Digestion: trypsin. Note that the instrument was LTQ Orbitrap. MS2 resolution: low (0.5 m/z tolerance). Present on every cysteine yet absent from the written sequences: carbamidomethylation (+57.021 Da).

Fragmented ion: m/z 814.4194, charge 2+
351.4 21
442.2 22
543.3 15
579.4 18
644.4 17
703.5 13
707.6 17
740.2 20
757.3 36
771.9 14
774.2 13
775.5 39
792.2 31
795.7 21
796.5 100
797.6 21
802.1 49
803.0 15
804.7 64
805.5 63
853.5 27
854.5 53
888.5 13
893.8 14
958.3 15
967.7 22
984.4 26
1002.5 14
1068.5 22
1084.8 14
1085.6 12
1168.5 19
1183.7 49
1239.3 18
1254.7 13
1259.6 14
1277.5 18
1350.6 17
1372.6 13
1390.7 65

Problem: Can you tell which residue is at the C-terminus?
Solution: It is arginine (R).

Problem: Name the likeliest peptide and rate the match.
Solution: ASNTADTLFQEVLGR[Label:13C(6)] (99%)

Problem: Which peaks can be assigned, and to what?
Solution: 351.4 is y3, 579.4 is y5, 707.6 is y6, 854.5 is y7, 967.7 is y8, 1068.5 is y9, 1183.7 is y10, 1254.7 is y11, 774.2 is b8, 1277.5 is b12, 1390.7 is b13, 543.3 is b6-NH3, 644.4 is b7-NH3, 757.3 is b8-NH3, 1259.6 is b12-H2O, 805.5 is precursor-H2O^2

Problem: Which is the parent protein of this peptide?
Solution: Exocyst complex component 2 (Exoc2, Q9D4H1), residues 249 to 263.

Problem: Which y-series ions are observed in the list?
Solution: y3, y5, y6, y7, y8, y9, y10 and y11.

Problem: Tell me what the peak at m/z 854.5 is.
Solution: mz=854.5; ion=y7; description=the last 7 residues (FQEVLGR), charge 1+